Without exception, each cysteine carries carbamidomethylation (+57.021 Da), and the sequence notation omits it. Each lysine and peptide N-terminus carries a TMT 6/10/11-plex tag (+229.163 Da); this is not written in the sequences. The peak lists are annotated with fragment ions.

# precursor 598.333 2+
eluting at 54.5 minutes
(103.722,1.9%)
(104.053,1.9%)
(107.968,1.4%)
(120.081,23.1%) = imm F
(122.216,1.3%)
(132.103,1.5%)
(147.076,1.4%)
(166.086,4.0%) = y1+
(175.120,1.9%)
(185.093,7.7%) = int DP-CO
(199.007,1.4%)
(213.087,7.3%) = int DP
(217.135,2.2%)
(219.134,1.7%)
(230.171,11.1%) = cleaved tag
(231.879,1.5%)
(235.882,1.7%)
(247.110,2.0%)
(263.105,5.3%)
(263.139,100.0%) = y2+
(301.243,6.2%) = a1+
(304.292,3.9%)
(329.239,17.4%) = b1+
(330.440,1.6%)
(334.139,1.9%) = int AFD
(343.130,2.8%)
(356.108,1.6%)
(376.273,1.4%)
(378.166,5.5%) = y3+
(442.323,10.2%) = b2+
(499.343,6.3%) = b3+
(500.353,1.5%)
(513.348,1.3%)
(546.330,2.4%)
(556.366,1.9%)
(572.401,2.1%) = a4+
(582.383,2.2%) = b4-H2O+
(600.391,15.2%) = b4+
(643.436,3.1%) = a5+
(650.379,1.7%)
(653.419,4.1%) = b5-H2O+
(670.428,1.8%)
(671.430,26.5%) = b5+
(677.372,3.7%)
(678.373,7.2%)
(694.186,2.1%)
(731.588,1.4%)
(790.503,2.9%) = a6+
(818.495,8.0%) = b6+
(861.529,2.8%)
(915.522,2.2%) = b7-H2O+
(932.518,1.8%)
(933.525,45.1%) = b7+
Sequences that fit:
- VLGTAFDPF, very strong, 99%
Monoisotopic mass: 1194.6488 Da
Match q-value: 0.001
Organism: Rattus norvegicus
Order not shown by the fragments: none

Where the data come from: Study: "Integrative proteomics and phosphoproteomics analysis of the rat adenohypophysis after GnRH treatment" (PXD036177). Material from Rattus norvegicus was analysed. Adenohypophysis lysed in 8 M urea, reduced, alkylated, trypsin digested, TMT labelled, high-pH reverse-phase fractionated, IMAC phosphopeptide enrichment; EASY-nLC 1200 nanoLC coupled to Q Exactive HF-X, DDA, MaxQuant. Proteolysis: trypsin. Fragmentation = HCD.